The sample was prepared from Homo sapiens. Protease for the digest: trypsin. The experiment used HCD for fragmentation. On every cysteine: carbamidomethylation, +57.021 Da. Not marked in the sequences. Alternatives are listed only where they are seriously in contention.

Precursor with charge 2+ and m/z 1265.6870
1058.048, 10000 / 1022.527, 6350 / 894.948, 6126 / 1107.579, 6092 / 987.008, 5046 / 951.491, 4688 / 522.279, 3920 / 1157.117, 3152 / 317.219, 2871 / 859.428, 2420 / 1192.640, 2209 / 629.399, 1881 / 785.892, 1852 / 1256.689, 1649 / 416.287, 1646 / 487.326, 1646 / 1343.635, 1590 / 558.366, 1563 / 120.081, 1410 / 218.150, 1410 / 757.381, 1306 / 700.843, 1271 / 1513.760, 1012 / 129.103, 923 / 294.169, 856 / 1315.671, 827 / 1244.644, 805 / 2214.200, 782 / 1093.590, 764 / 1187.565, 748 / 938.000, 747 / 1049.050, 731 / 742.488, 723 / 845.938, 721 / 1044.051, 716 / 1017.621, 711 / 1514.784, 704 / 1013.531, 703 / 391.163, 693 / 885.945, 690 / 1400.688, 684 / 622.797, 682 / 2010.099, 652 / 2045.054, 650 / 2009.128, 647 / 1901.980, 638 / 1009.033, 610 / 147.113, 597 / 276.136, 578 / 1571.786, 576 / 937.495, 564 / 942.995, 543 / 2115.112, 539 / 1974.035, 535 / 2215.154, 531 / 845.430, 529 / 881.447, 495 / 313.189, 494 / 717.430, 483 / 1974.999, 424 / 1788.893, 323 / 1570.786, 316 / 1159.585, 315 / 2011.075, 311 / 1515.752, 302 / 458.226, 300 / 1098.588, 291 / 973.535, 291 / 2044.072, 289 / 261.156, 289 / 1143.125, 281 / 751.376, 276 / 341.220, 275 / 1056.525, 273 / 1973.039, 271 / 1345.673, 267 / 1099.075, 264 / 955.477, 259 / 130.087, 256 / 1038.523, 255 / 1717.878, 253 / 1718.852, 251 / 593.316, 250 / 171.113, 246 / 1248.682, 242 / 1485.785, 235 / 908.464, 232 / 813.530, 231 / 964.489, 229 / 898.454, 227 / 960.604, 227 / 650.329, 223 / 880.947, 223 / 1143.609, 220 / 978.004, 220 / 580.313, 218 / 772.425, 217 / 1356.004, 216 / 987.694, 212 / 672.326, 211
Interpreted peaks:
147.11	y1 +K
218.15	y2 +A
317.22	y3 +V
416.29	y4 +V
487.33	y5 +A
558.37	y6 +A
629.40	y7 +A
742.49	y8 +I
813.53	y9 +A
960.60	y10 +F
1017.62	y11 +G
294.17	b2 +HR
522.28	b4 +LD
593.32	b5 +A
650.33	b6 +G
751.38	b7 +T
898.45	b8 +F
955.48	b9 +G
1056.53	b10 +T
1187.57	b11 +M
672.33	b13(2+) +GV
1400.69	b14 +G
700.84	b14(2+)
1513.76	b15 +L
757.38	b15(2+)
1570.79	b16 +G
785.89	b16(2+)
1717.88	b17 +F
859.43	b17(2+)
1788.89	b18 +A
894.95	b18(2+)
1901.98	b19 +I
951.49	b19(2+)
1973.04	b20 +A
987.01	b20(2+)
2044.07	b21 +A
1022.53	b21(2+)
2115.11	b22 +A
1058.05	b22(2+)
1107.58	b23(2+) +V
1157.12	b24(2+) +V
1192.64	b25(2+) +A
129.10	y1-H2O
130.09	y1-NH3
1038.52	b10-H2O
885.95	b18-H2O(2+)
978.00	b20-H2O(2+)
1013.53	b21-H2O(2+)
1049.05	b22-H2O(2+)
1098.59	b23-H2O(2+)
1099.08	b23-NH3(2+)
1256.69	precursor-H2O(2+)
171.11	int GL
276.14	int GFA
313.19	int AAAV
341.22	int AAVV
120.08	imm(F)
1571.79	b16 isotope
1974.04	b20 isotope
Matches:
#1 HRLDAGTFGTMGVGLGFAIAAAVVAK | 0.99
Modified residues: none
Elemental formula: C114H184N32O31S
Theoretical neutral mass: 2529.3526 Da
Intensity explained: 81%
Protein: 2-hydroxyacyl-CoA lyase 1 (HACL1, Q9UJ83)
Observed mass: 2529.359 Da